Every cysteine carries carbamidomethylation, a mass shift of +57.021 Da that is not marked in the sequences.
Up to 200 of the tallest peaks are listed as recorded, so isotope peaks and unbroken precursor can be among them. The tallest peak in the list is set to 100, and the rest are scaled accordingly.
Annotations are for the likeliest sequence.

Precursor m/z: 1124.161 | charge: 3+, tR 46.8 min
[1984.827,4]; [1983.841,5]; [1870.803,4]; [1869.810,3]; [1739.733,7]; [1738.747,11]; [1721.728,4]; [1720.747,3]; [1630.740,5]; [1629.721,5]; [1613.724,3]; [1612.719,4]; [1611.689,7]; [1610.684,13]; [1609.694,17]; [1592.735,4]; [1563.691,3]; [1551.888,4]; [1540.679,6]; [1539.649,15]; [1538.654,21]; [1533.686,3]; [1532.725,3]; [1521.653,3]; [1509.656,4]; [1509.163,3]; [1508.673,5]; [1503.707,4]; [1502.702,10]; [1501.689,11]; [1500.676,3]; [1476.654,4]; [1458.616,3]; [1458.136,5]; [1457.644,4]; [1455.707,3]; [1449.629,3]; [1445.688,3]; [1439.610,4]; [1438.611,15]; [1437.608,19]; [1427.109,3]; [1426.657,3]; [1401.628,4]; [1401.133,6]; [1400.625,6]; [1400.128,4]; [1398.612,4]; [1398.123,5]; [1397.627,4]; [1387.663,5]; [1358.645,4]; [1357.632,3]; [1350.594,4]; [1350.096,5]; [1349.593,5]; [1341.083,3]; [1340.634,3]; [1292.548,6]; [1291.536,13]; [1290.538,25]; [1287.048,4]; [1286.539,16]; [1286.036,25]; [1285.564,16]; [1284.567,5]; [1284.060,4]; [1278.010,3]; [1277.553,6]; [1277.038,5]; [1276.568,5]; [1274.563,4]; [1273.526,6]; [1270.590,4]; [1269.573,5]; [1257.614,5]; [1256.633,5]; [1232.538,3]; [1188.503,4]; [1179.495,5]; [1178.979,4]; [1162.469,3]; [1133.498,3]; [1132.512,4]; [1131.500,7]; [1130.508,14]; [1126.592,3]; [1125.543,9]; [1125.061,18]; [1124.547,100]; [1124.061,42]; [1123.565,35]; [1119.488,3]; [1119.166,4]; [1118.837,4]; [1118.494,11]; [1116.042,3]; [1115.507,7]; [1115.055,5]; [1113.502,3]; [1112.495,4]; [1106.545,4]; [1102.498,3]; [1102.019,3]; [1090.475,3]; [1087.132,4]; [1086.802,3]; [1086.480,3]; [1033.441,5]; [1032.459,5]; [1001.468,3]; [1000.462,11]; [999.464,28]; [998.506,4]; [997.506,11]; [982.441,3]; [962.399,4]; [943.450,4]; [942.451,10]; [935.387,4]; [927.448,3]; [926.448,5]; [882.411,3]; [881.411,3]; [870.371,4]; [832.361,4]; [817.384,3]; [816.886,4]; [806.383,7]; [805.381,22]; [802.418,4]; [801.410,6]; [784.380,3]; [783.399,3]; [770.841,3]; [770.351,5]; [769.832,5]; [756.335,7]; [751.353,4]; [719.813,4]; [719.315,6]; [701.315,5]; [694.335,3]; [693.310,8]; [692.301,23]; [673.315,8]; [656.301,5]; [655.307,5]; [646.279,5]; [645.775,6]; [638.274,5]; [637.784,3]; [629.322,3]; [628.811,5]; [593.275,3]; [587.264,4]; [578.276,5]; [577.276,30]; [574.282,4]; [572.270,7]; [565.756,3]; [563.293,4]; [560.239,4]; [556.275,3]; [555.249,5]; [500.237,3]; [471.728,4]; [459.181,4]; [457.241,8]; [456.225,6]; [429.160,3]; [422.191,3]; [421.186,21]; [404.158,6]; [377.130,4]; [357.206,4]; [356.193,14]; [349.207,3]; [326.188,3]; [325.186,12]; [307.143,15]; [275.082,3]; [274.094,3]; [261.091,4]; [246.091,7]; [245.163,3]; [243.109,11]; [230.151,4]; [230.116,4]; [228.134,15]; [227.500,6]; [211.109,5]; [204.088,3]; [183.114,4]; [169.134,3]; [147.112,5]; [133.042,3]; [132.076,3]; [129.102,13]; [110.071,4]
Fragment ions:
  147.112 y1
  307.143 y2
  421.186 y3
  577.276 y5
  692.301 y6
  805.381 y7
  942.451 y8
  471.728 y8++
  999.464 y9
  500.237 y9++
  1130.508 y10
  565.756 y10++
  1290.538 y11
  645.775 y11++
  1437.608 y12
  719.315 y12++
  1538.654 y13
  769.832 y13++
  1609.694 y14
  1738.747 y15
  1869.810 y16
  935.387 y16++
  1983.841 y17
  1285.564 y22++
  1349.593 y23++
  1400.128 y24++
  1457.644 y25++
  228.134 b2
  356.193 b3
  457.241 b4
  572.270 b5
  673.315 b6
  801.410 b7
  563.293 b10++
  1256.633 b11
  628.811 b11++
  1387.663 b12
  694.335 b12++
  1501.689 b13
  751.353 b13++
  816.886 b14++
  881.411 b15++
  1397.627 b24++
  1612.719 b28++
  129.102 y1-H2O
  404.158 y3-NH3
  560.239 y5-NH3
  982.441 y9-NH3
  1112.495 y10-H2O
  1273.526 y11-NH3
  1521.653 y13-NH3
  1720.747 y15-H2O
  1721.728 y15-NH3
  1178.979 y20-NH3++
  1277.038 y22-NH3++
  1341.083 y23-NH3++
  1563.691 y27-NH3++
  211.109 b2-NH3
  555.249 b5-NH3
  655.307 b6-H2O
  656.301 b6-NH3
  783.399 b7-H2O
  784.380 b7-NH3
  1032.459 b18-NH3++
  1274.563 b22-H2O++
  1118.494 p-NH3+++
  230.151 internal-TK
  243.109 internal-NQ
  246.091 internal-MN
  261.091 internal-ME
  275.082 internal-NC
  325.186 internal-PVQ
  377.130 internal-MMN
  456.225 internal-PVQM
  459.181 internal-NQTD
  587.264 internal-PVQMM
  701.315 internal-PVQMMN
  110.071 H immonium
  133.042 C(cam) immonium
  326.188 internal-PVQ isotope
  422.191 y3 isotope
  578.276 y5 isotope
  646.279 y11++ isotope
  693.310 y6 isotope
  719.813 y12++ isotope
  802.418 b7 isotope
  806.383 y7 isotope
  817.384 b14++ isotope
  943.450 y8 isotope
  1000.462 y9 isotope
  1001.468 y9 2nd isotope
  1113.502 y10-H2O isotope
  1118.837 p-NH3+++ isotope
  1119.166 p-NH3+++ 2nd isotope
  1291.536 y11 isotope
  1292.548 y11 2nd isotope
  1350.096 y23++ isotope
  1350.594 y23++ 2nd isotope
  1398.123 b24++ isotope
  1400.625 y24++ isotope
  1401.133 y24++ 2nd isotope
  1401.628 y24++ 3rd isotope
  1438.611 y12 isotope
  1439.610 y12 2nd isotope
  1458.136 y25++ isotope
  1502.702 b13 isotope
  1503.707 b13 2nd isotope
  1539.649 y13 isotope
  1610.684 y14 isotope
  1611.689 y14 2nd isotope
  1870.803 y16 isotope
Best match: INQTDTKPVQMMNMEATFCMGHIDGVNCK 99%
Modifications: only the fixed ones; Elemental formula: C138H224N40O46S6; Calculated mass: 3369.4743 Da; Bond coverage: 24 of 28; From protein: Serpin B5 (SERPINB5, A0A3Q1NF64); Species: Bos taurus; Residues whose order the peaks leave open: I1-N2, P8-Q10, G25-V26

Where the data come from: Source species: Bos taurus. Rumen epithelium ground in liquid nitrogen, lysed in urea buffer, reduced, alkylated, acetone precipitated, trypsin digested and C18 desalted. Label-free nanoLC-MS/MS on a C18 column with a Q Exactive HF, data-dependent top-40 HCD. Sample conditions: strain: Holstein; material: rumen epithelium. Digest: trypsin. The instrument in this experiment was Q Exactive HF; ions were fragmented by HCD.